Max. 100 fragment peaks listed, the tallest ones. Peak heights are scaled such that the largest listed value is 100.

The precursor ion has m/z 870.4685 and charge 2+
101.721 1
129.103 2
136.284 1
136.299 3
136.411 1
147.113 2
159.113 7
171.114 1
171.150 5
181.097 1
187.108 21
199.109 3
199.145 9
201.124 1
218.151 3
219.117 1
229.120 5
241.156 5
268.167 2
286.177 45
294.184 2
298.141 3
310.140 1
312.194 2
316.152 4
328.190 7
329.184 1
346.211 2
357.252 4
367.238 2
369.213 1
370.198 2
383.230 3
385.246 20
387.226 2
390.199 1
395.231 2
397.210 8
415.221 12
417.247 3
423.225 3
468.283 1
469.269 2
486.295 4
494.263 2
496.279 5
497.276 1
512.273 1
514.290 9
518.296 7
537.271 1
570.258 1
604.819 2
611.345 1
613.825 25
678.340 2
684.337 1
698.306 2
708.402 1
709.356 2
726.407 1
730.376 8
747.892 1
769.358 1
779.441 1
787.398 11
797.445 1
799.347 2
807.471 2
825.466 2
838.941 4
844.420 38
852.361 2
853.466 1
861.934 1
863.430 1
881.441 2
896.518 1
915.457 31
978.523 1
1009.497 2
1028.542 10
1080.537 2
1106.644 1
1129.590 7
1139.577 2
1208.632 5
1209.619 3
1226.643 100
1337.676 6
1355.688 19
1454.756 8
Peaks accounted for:
| m/z | ion |
|---|---|
| 147.113 | y1 |
| 218.151 | y2 |
| 346.211 | y3 |
| 417.247 | y4 |
| 518.296 | y5 |
| 730.376 | y7 |
| 787.398 | y8 |
| 844.420 | y9 |
| 915.457 | y10 |
| 1028.542 | y11 |
| 1129.590 | y12 |
| 1226.643 | y13 |
| 613.825 | y13^2 |
| 1355.688 | y14 |
| 678.340 | y14^2 |
| 1454.756 | y15 |
| 187.108 | b2 |
| 286.177 | b3 |
| 385.246 | b4 |
| 514.290 | b5 |
| 611.345 | b6 |
| 896.518 | b9 |
| 129.103 | y1-18 |
| 201.124 | y2-17 |
| 329.184 | y3-17 |
| 1208.632 | y13-18 |
| 1209.619 | y13-17 |
| 604.819 | y13-18^2 |
| 1337.676 | y14-18 |
| 268.167 | b3-18 |
| 367.238 | b4-18 |
| 496.279 | b5-18 |
| 807.471 | b8-18 |
| 159.113 | a2 |
| 357.252 | a4 |
| 486.295 | a5 |
| 171.114 | internal PT-28 |
| 171.150 | internal VV-28 |
| 181.097 | internal PT-18 |
| 199.109 | internal PT |
| 199.145 | internal VV |
| 229.120 | internal VE |
| 294.184 | internal PTL-18 |
| 312.194 | internal PTL |
| 328.190 | internal VVE |
| 383.230 | internal PTLA |
| 497.276 | internal PTLAGG |
Putative peptide: SVVVEPTLAGGPDTAQAK, 0.99
Mods: none | Chemical formula: C75H126N20O27 | Monoisotopic mass: 1738.9101 Da | Error: +7.1 ppm | Matched intensity: 83% | Backbone bonds with an ion: 15 of 17 | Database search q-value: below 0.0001 | Protein: FMN-dependent NADH:quinone oxidoreductase (azoR, Q728Q5) | Residues: 177-194 | Species: Nitratidesulfovibrio vulgaris | Residues the ladder does not order: S1-V2, P12-D13

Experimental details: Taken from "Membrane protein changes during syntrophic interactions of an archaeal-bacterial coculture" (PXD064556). The study's record names Nitratidesulfovibrio vulgaris str. Hildenborough and Methanococcus maripaludis S2. The sample: material: whole cells; medium: CCMA medium, anaerobic, 37 °C; time: stationary phase. Enzymatic digestion was performed using trypsin. Fragmentation: HCD; instrument: Orbitrap Exploris 480.